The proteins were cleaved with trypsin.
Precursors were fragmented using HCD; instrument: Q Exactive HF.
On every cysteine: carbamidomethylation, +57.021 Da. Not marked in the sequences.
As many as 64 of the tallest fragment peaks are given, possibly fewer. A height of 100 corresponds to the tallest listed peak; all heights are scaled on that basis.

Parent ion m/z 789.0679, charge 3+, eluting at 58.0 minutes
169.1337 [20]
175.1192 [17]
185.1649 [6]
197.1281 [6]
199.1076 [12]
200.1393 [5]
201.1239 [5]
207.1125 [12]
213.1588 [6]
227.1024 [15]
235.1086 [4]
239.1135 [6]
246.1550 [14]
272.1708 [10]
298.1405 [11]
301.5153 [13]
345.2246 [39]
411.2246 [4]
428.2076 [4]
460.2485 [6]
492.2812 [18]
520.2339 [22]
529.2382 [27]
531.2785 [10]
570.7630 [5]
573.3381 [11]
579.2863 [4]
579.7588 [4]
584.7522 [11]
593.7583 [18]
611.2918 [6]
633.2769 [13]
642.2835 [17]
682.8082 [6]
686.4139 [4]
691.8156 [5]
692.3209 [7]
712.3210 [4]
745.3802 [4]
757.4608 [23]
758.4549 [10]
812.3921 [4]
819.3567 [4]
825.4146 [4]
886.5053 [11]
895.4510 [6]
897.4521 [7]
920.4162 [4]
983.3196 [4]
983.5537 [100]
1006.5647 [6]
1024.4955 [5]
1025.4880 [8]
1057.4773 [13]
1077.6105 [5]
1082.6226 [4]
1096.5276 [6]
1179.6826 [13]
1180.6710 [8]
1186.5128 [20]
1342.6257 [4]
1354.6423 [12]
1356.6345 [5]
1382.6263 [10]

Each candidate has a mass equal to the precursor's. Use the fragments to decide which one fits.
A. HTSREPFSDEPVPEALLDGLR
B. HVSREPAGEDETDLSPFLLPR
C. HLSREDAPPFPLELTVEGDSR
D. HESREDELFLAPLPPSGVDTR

(A)

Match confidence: very high, 99%
Annotation: y9 983.55 | y3 345.22 | b9^2 529.24 | y7 757.46 | b9-18^2 520.23 | b10 1186.51 | internal PV-28 169.13 | b10^2 593.76 | y9^2 492.28 | b11^2 642.28 | y1 175.12 | internal EP 227.10 | b9 1057.48 | b11-18^2 633.28 | y11 1179.68 | internal EP-28 199.11 | a12 1354.64 | internal FS-28 207.11 | y5 573.34 | internal PEA 298.14 | b10-18^2 584.75 | y8 886.51 | b12 1382.63 | b12^2 M+1 692.32 | b2 239.11 | b12-18^2 682.81 | internal PV 197.13 | y4 460.25 | b5 611.29 | b12^2 691.82 | y6 686.41 | y10 1082.62 | internal FS 235.11 | b7^2 428.21 | internal PEAL 411.22